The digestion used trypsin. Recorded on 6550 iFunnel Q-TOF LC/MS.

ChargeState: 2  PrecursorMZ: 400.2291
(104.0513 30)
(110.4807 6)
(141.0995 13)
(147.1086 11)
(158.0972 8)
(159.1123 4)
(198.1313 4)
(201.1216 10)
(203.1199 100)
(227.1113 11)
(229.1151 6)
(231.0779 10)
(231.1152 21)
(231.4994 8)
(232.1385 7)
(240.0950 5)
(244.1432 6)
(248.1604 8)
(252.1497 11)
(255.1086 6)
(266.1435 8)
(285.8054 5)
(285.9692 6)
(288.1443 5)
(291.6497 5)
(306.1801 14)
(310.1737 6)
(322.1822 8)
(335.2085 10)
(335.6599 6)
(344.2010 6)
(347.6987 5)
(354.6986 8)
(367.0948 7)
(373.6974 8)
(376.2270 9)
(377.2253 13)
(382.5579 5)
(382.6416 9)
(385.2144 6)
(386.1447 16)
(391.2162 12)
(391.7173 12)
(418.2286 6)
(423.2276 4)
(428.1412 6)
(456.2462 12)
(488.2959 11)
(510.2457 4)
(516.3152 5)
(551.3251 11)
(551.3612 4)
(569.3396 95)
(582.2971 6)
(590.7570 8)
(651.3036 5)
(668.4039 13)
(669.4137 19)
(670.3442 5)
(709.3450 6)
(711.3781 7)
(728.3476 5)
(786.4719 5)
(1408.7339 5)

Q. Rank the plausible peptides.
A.
1. MVIAHTK [0.95]

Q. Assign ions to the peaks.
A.
  248.1604 y2
  385.2144 y3
  569.3396 y5
  668.4039 y6
  231.1152 b2
  344.2010 b3
  551.3251 y5-H2O
  203.1199 a2
  391.2162 parent-H2O^2+
  391.7173 parent-NH3^2+
  104.0513 immonium M

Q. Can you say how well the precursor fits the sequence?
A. Using the theoretical m/z of 400.2284, one obtains an error of +1.8 ppm.

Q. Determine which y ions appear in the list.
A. y2, y3, y5 and y6.

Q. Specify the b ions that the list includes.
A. b2 and b3.

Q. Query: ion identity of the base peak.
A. m/z 203.1199 corresponds to a2, i.e. the first 2 residues (MV), charge 1+, minus CO.